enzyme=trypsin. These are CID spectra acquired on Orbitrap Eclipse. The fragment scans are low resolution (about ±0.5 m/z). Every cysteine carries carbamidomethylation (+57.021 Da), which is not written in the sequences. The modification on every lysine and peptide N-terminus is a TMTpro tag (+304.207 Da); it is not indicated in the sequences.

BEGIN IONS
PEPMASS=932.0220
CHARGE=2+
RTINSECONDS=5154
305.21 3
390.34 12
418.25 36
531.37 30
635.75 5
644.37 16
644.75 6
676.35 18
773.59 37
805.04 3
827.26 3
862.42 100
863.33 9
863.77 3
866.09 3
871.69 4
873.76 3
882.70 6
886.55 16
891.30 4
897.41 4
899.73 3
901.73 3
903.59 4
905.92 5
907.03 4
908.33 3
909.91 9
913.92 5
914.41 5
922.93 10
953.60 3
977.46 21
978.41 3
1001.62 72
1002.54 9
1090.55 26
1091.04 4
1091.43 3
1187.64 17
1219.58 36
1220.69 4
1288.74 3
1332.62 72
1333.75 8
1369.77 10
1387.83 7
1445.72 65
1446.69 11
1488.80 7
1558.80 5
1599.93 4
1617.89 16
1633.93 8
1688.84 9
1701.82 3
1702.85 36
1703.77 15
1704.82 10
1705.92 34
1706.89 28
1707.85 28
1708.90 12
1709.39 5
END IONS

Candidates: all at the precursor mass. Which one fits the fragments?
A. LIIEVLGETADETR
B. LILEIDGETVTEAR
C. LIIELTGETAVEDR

B, LILEIDGETVTEAR. b and y ions matched in the spectrum: 9 for A, 20 for B and 11 for C.

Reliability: high, 99%
Ion assignments: 676.35 (y(6)), 862.42 (y(8)), 977.46 (y(9)), 1090.55 (y(10)), 1219.58 (y(11)), 1332.62 (y(12)), 1445.72 (y(13)), 418.25 (b(1)), 531.37 (b(2)), 644.37 (b(3)), 773.59 (b(4)), 886.55 (b(5)), 1001.62 (b(6)), 1187.64 (b(8)), 1288.74 (b(9)), 1387.83 (b(10)), 1488.80 (b(11)), 1617.89 (b(12)), 1688.84 (b(13)), 1369.77 (b(10)-H2O), 1599.93 (b(12)-H2O), 390.34 (a(1)), 922.93 (prec-H2O^2), 863.33 (y(8) 13C), 978.41 (y(9) 13C), 1002.54 (b(6) 13C), 1220.69 (y(11) 13C), 1333.75 (y(12) 13C), 1446.69 (y(13) 13C)